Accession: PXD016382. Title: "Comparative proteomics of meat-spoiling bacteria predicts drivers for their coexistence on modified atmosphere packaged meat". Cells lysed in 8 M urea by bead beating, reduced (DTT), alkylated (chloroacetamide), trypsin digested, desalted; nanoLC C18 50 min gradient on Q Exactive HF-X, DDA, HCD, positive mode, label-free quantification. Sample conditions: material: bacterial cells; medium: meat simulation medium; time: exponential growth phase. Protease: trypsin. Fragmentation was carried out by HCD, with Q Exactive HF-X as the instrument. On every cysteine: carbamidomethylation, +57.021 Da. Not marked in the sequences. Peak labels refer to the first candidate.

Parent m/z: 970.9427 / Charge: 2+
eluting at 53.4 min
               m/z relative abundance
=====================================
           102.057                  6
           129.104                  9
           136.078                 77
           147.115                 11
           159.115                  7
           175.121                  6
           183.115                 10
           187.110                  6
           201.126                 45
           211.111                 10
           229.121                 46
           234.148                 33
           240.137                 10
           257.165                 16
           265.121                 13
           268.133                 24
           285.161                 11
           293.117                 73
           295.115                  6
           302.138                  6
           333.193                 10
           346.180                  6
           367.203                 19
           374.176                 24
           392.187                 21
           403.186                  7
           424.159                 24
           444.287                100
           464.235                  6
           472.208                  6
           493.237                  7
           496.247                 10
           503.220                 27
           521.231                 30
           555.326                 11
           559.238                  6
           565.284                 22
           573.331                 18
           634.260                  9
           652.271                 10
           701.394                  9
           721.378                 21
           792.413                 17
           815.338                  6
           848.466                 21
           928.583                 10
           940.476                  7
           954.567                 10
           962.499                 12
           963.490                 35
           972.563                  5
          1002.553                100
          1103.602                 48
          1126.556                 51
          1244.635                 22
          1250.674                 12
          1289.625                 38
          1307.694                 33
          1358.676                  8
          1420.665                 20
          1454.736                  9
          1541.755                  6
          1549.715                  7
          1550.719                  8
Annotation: {"y1+": 147.115, "y2+": 234.148, "y4+": 444.287, "y5+": 573.331, "y6+": 701.394, "y7+": 848.466, "y8+": 963.490, "y9+": 1126.556, "y10+": 1289.625, "y11+": 1420.665, "y12+": 1549.715, "b2+": 229.121, "b3+": 392.187, "b4+": 521.231, "b5+": 652.271, "b6+": 815.338, "y1-H2O+": 129.104, "y5-H2O+": 555.326, "b2-H2O+": 211.111, "b3-H2O+": 374.176, "b4-H2O+": 503.220, "b5-H2O+": 634.260, "a1+": 102.057, "a2+": 201.126, "a4+": 493.237, "internal YE-CO": 265.121, "internal YE": 293.117, "internal MY": 295.115, "internal YEM": 424.159, "immonium Y": 136.078, "y12+ isotope": 1550.719}
Match: EVYEMYYDFQEPISK, probability 90%
Modified residues: none | Elemental formula: C90H125N17O29S | Matched intensity: 61% | Source protein: RNA-binding transcriptional accessory protein (CKN69_05935, A0A2R8A344) | Taxon: Carnobacterium divergens | Order not shown by the fragments: E1-V2, P12-I13